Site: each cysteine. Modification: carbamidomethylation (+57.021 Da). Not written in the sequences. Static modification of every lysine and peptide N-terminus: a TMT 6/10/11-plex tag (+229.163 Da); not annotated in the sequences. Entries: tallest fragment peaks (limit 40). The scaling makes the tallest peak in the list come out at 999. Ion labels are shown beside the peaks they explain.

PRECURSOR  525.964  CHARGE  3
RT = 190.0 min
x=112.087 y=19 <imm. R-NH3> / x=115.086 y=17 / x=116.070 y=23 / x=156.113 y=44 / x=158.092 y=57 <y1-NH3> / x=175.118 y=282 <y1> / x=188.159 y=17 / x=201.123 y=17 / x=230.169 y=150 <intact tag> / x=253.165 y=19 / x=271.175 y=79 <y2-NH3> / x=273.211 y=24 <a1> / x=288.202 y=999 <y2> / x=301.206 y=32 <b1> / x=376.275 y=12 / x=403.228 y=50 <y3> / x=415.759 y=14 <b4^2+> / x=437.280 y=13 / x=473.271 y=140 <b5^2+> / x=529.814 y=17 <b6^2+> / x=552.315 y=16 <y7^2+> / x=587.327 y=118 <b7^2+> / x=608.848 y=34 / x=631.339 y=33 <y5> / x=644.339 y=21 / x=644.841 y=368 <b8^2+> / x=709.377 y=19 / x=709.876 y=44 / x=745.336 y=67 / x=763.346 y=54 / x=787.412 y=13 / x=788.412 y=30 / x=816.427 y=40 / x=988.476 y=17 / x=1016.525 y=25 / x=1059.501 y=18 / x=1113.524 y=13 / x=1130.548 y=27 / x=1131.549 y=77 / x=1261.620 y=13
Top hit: AGDKDIDDIR
Conf.: confident
Competing matches: none
PTMs: only the fixed ones; Calculated monoisotopic mass: 1574.8670 Da; Intensity explained: 78%; Backbone bonds with an ion: 8 of 9; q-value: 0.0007; From protein: Cilia- and flagella-associated protein 263 (CHLRE_17g717150v5, A0A2K3CQ22); Location: 127-136; Taxon: Chlamydomonas reinhardtii; Precursor neutral mass: 1574.870 Da; Residues the ladder does not order: G2-D3

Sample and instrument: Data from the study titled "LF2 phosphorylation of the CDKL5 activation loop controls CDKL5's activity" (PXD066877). Species sampled: Chlamydomonas reinhardtii. Sample conditions: method: TMT 6-plex, Q Exactive Plus. Digestion: trypsin. Fragmentation: HCD.